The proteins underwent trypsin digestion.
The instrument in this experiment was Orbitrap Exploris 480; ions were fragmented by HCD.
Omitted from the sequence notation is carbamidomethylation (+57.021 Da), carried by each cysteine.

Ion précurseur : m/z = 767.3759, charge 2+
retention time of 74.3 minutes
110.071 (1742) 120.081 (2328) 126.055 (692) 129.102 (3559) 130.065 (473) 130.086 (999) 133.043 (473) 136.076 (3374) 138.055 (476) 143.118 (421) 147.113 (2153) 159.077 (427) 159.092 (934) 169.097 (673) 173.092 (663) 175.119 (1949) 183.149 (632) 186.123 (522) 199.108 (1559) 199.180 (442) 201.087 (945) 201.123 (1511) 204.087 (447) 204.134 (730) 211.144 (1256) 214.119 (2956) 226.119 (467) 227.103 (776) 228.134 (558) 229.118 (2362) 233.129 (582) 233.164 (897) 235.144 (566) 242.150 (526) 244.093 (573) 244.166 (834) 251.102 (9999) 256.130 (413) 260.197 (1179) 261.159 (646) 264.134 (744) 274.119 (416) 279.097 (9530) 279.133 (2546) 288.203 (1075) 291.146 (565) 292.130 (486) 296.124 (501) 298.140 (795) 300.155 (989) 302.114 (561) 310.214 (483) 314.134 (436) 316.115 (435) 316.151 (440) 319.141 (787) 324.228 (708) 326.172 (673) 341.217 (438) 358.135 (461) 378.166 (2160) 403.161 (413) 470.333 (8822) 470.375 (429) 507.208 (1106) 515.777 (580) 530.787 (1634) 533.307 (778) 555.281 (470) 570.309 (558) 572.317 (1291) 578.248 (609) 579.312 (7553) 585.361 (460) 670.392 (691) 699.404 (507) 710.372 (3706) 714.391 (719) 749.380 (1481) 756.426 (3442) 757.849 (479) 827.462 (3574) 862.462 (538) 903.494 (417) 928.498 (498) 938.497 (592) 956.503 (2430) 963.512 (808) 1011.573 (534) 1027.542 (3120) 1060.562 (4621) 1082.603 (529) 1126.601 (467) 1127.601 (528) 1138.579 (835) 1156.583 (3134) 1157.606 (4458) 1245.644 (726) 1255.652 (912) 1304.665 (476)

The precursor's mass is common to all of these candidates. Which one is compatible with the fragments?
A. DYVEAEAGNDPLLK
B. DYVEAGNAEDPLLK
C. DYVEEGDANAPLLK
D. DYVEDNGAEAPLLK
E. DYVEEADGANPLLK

Answer: A
How many b and y ions does each candidate match? 15 for A, 13 for B, 9 for C, 9 for D and 10 for E.

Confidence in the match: 0.99
Labelled peaks: 147.113 y1, 260.197 y2, 470.333 y4, 585.361 y5, 699.404 y6, 756.426 y7, 827.462 y8, 956.503 y9, 1027.542 y10, 1156.583 y11, 1255.652 y12, 279.097 b2, 378.166 b3, 507.208 b4, 578.248 b5, 129.102 y1-H2O, 130.086 y1-NH3, 938.497 y9-H2O, 1138.579 y11-H2O, 251.102 a2, 173.092 int EA-CO, 183.149 int PL-CO, 201.087 int EA, 201.123 int VE-CO, 211.144 int PL, 229.118 int VE, 300.155 int VEA, 324.228 int PLL, 326.172 int DPL, 358.135 int AGND, 136.076 imm. Y